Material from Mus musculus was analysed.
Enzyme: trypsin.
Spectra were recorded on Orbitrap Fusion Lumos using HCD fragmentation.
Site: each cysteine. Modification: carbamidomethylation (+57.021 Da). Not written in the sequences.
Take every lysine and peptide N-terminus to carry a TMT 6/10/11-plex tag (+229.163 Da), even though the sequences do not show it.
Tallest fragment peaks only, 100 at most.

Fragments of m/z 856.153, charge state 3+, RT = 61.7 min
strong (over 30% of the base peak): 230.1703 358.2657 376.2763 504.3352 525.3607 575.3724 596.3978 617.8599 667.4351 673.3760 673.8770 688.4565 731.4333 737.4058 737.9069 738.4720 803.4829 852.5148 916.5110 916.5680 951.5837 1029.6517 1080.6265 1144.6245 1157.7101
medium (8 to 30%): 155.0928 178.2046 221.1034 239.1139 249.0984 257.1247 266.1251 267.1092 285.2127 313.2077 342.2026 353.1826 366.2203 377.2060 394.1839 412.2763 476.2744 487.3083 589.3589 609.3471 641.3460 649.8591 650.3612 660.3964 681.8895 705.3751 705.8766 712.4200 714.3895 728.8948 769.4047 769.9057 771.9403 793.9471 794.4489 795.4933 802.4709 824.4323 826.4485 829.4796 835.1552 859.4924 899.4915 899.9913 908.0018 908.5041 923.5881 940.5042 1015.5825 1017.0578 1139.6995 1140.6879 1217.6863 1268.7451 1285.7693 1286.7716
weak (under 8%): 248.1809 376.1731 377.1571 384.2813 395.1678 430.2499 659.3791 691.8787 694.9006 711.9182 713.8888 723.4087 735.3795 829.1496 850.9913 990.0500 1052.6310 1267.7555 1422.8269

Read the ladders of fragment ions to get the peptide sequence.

Precursor record: m/z 856.153 | charge 3+ | neutral mass 2565.437 Da.

The y ions, taken from the C-terminus, build up from water plus a proton (19.018):
y1 376.2763: +357.2585 = K(+229.16)
y2 504.3352: +128.0589 = Q
y3 575.3724: +71.0372 = A
y4 688.4565: +113.0841 = L/I
y5 803.4829: +115.0264 = D
y6 916.5680: +113.0851 = L/I
y7 1029.6517: +113.0837 = L/I
y8 1157.7101: +128.0584 = Q
y9 1285.7693: +128.0592 = Q
y10 1422.8269: +137.0576 = H
From: last y ion; to: whole peptide (MH+); difference: 1143.62 = a gap of unknown composition

b ladder (N-terminus first), start = proton (1.007):
b1 377.2060: +376.1987 = M(+15.99) with the terminal +229.16
b2 476.2744: +99.0684 = V
b3 589.3589: +113.0845 = L/I
b4 660.3964: +71.0375 = A
b5 731.4333: +71.0369 = A
b6 802.4709: +71.0376 = A
b7 859.4924: +57.0215 = G
b8 916.5110: +57.0186 = G
b9 1015.5825: +99.0715 = V
b10 1144.6245: +129.0420 = E

Match: M[+15.9949]VLAAAGGVEHQQLLDLAQK, calculated mass 2565.435 Da. The masses do not tell L from I, so that choice is not read from the ladders.

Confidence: 99%
Matched peaks: 230.1703 -> intact tag; 239.1139 -> EH-CO internal; 249.0984 -> EH-H2O internal; 257.1247 -> QQ internal; 266.1251 -> HQ internal; 267.1092 -> EH internal; 342.2026 -> LLD internal; 358.2657 -> y1-H2O; 376.2763 -> y1; 377.1571 -> EHQ-H2O internal; 377.2060 -> b1; 394.1839 -> HQQ internal; 395.1678 -> EHQ internal; 412.2763 -> b2-CH4SO; 476.2744 -> b2; 487.3083 -> y2-NH3; 504.3352 -> y2; 525.3607 -> b3-CH4SO; 575.3724 -> y3; 589.3589 -> b3; 596.3978 -> b4-CH4SO; 641.3460 -> b11(2+); 660.3964 -> b4; 667.4351 -> b5-CH4SO; 688.4565 -> y4; 705.3751 -> b12(2+); 705.8766 -> b12(2+)+i; 711.9182 -> y10(2+); 712.4200 -> y10(2+)+i; 731.4333 -> b5; 738.4720 -> b6-CH4SO; 769.4047 -> b13(2+); 769.9057 -> b13(2+)+i; 795.4933 -> b7-CH4SO; 802.4709 -> b6; 803.4829 -> y5; 852.5148 -> b8-CH4SO; 859.4924 -> b7; 916.5110 -> b8; 916.5680 -> y6; 951.5837 -> b9-CH4SO; 1015.5825 -> b9; 1029.6517 -> y7; 1080.6265 -> b10-CH4SO; 1139.6995 -> y8-H2O; 1140.6879 -> y8-NH3; 1144.6245 -> b10; 1157.7101 -> y8; 1217.6863 -> b11-CH4SO; 1267.7555 -> y9-H2O; 1268.7451 -> y9-NH3; 1285.7693 -> y9; 1286.7716 -> y9+i; 1422.8269 -> y10